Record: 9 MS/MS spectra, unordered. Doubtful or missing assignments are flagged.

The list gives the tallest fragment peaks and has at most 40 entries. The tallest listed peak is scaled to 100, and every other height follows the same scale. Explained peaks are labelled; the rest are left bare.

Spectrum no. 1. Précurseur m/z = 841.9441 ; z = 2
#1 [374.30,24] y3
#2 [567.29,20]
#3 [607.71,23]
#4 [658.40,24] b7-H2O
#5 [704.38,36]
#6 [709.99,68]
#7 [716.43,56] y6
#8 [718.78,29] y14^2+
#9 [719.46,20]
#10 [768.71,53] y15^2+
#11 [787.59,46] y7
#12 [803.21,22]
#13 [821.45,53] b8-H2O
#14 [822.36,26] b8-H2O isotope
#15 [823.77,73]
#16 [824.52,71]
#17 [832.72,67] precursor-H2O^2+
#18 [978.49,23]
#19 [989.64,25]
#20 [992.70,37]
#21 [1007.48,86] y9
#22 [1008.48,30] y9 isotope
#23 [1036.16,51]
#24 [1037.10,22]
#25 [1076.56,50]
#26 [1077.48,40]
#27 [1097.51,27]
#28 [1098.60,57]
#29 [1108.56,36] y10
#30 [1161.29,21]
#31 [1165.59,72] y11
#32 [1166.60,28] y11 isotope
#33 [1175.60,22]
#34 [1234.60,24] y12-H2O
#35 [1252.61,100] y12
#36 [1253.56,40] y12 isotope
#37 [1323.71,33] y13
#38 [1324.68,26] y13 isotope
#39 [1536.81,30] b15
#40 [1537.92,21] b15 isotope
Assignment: FVLASGTYGANDIQVK - near certain, 99%
PTMs: none
Calculated mass: 1681.8675 Da
Explained intensity: 56%

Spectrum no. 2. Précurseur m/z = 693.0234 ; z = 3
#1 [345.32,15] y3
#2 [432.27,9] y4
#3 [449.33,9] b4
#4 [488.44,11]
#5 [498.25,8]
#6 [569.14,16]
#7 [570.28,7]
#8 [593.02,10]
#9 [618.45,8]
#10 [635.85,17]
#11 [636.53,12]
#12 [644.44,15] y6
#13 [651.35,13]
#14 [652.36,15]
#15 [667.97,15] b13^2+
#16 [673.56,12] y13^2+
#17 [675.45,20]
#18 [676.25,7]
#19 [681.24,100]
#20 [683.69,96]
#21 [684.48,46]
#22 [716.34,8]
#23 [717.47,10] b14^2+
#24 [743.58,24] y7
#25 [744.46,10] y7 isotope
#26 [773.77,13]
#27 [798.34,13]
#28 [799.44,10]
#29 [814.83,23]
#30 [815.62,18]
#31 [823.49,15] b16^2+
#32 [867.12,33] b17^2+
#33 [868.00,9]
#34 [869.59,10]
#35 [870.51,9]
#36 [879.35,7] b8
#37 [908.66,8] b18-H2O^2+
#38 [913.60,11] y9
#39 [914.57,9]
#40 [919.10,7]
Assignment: STEMPSVM[Oxidation]N[Deamidated]GLGIVIVSTPK - likely, 80%

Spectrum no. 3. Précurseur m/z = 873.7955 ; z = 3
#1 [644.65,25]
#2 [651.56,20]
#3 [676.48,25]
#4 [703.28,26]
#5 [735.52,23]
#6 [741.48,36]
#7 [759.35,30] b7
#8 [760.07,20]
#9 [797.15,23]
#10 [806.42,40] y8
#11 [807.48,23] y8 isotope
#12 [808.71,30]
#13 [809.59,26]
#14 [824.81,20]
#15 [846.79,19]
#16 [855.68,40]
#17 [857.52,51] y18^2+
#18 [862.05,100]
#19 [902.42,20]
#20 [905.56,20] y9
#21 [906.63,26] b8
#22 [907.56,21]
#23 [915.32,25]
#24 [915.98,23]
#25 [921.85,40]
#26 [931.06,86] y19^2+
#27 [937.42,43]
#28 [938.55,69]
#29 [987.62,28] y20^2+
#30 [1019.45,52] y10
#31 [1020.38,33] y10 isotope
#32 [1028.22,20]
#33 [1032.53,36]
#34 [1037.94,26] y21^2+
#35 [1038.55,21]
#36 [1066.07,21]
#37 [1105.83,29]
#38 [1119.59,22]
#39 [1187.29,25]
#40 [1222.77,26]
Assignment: TSNELTIFPAAGVLSVNVNQTASTGK - very likely, 90%
PTMs: none
Calculated mass: 2618.3552 Da
Explained intensity: 32%

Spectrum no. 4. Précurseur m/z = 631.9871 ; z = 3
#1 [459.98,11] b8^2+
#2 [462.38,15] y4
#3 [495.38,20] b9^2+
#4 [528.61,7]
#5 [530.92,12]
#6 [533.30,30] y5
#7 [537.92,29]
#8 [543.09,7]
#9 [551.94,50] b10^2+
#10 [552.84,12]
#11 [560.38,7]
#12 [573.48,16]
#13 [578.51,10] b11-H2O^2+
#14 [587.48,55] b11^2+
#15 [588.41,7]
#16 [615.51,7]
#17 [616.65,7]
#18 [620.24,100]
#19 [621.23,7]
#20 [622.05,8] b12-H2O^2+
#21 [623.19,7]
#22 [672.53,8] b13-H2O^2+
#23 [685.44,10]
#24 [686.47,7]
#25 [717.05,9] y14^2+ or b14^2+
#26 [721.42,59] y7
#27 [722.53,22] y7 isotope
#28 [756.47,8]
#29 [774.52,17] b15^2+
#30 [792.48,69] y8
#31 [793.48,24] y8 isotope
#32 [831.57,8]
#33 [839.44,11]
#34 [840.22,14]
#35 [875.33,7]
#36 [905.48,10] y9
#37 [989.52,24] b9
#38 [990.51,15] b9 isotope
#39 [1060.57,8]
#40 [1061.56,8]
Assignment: MN[Deamidated]KSDLIDAIASTADLSK - likely, 80%

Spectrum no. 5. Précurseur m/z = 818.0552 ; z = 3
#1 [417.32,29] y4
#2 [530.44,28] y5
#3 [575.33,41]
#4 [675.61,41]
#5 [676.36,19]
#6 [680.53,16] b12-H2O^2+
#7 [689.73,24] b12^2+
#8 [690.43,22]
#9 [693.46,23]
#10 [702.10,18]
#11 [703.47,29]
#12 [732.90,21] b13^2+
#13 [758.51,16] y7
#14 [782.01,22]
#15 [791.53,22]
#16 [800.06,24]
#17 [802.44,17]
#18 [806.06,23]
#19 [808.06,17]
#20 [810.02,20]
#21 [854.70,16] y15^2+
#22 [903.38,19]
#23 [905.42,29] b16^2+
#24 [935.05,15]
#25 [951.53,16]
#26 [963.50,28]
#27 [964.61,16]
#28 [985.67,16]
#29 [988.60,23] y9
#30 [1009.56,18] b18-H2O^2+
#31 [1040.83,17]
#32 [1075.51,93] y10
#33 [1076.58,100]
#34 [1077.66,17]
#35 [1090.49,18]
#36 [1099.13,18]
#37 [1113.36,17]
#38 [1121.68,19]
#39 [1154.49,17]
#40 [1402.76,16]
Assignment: VEKESN[Deamidated]GWFDAISDDDILAAQK - likely, 70%

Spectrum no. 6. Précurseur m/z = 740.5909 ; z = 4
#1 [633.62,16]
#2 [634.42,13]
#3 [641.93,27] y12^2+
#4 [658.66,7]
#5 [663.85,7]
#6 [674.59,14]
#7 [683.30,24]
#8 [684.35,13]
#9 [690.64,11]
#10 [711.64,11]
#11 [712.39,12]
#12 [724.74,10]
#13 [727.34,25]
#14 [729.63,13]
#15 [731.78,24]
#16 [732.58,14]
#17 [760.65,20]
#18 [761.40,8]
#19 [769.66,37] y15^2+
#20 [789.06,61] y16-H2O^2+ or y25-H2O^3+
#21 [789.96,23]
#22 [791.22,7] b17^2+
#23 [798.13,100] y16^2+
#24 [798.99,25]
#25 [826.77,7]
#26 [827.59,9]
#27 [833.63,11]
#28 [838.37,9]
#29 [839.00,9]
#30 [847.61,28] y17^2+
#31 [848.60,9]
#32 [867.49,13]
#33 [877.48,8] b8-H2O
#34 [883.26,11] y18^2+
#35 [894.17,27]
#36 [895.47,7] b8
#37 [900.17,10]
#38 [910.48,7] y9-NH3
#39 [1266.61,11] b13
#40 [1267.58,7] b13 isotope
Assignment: MMTVN[Deamidated]GLFGAGDAVGGTPHAFSSGSFTEGR - likely, 70%

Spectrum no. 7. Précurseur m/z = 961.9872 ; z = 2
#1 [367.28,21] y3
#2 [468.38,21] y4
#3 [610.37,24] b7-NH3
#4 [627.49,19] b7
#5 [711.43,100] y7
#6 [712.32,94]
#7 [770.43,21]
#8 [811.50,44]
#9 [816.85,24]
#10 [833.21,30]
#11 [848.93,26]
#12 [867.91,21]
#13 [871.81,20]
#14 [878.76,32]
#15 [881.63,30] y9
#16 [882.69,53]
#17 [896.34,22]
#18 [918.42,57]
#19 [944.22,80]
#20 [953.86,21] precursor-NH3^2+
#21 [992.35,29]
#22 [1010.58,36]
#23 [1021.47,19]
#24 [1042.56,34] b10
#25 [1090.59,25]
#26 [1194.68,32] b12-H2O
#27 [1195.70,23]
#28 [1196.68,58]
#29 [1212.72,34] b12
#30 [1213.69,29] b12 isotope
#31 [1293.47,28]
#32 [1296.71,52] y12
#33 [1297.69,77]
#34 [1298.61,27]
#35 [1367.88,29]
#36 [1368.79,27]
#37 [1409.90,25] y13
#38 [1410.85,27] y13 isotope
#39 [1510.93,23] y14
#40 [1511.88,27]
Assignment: GNAAVTLTWQAVN[Deamidated]GATGYK - very likely, 85%
PTMs: deamidation on N13
Calculated mass: 1921.9534 Da
Explained intensity: 35%

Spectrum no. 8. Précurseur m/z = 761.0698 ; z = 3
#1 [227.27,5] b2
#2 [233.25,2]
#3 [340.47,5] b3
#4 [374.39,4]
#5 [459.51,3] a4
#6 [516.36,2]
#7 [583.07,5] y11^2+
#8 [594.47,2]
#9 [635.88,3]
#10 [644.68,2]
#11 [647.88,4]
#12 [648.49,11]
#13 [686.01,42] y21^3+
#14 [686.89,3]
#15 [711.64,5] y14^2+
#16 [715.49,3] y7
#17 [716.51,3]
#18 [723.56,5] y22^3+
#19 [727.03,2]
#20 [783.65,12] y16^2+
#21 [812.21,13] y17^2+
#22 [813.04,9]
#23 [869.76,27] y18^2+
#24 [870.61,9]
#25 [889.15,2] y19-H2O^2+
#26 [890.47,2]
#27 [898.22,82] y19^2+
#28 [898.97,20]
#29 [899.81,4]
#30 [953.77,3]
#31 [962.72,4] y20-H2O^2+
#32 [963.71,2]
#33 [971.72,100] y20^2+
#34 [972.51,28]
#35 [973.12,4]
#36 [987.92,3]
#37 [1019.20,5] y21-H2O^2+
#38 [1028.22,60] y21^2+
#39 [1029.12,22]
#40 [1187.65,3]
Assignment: ILIFGN[Deamidated]GGSAADAQHIAAELVGR - very likely, 85%; alternatively ILIFGNGGSAADAQ[Deamidated]HIAAELVGR - long shot, 10%
The fragments leave the site open.
PTMs: deamidation on N6
Calculated mass: 2280.1862 Da
Explained intensity: 72%

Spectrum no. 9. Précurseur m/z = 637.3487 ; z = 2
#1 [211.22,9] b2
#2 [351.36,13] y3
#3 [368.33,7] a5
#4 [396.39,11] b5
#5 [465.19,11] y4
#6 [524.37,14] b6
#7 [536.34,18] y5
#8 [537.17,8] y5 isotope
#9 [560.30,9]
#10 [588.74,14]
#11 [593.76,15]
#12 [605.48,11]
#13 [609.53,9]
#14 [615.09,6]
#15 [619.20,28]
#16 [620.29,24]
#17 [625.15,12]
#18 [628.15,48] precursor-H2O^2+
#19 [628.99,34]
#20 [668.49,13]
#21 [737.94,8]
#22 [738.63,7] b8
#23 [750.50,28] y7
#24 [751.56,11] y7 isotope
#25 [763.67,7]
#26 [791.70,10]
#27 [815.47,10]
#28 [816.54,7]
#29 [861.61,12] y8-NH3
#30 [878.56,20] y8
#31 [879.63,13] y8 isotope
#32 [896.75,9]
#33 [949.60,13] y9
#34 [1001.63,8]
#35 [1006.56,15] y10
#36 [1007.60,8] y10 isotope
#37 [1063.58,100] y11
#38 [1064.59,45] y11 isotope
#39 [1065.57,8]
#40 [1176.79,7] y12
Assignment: PLGGAQLTANFGK - near certain, 99%
PTMs: none
Calculated mass: 1272.6826 Da
Explained intensity: 63%

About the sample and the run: Organisms in this study: Bathymodiolus thermophilus and Bathymodiolus azoricus. The sample: material: gill tissue. Proteolytic enzyme: trypsin. Fragment tolerance: 0.5 m/z.